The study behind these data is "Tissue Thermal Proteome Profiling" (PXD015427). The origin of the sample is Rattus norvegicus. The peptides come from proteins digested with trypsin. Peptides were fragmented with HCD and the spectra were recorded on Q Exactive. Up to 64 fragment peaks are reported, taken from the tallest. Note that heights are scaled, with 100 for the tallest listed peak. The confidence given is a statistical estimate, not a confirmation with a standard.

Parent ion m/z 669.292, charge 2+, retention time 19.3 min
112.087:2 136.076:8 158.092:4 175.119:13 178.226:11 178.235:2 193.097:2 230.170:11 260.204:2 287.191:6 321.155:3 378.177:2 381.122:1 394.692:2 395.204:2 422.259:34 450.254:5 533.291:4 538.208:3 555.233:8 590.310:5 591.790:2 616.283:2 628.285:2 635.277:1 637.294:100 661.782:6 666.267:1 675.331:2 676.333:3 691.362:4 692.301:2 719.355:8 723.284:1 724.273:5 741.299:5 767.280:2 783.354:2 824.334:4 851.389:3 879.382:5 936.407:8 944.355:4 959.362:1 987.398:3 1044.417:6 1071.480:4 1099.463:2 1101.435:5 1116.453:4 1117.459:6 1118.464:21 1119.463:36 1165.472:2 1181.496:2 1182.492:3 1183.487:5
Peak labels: y1 +R = 175.12, y3 +GY = 395.20, y4 +C[+57.0215] = 555.23, y6 +GE = 741.30, b1 +[+229.1629]-G = 287.19, b2 +Y = 450.25, b5 +M[+15.9949]GE = 783.35, y1-17 = 158.09, y2-17 = 321.16, y3-17 = 378.18, y4-17 = 538.21, y5-18 = 666.27, y6-18 = 723.28, y6-17 = 724.27, y7-64 = 824.33, y8-64 = 987.40, b3-64 = 533.29, b4-64 = 590.31, b5-64 = 719.36, b6-64 = 879.38, b7-64 = 936.41, b8-64 = 1099.46, a2 = 422.26, parent-64^2 = 637.29, C[+57.0215]GY internal = 381.12, immonium R-17 = 112.09, immonium Y = 136.08, intact tag = 230.17
Hits:
#1 [+229.1629]-GYM[+15.9949]GEC[+57.0215]GYR 0.99
Modifications: a TMT 6/10/11-plex tag on the N-terminus, oxidation on M3 and carbamidomethylation on C6 | Matched intensity: 64% | Bond coverage: 6 of 8 | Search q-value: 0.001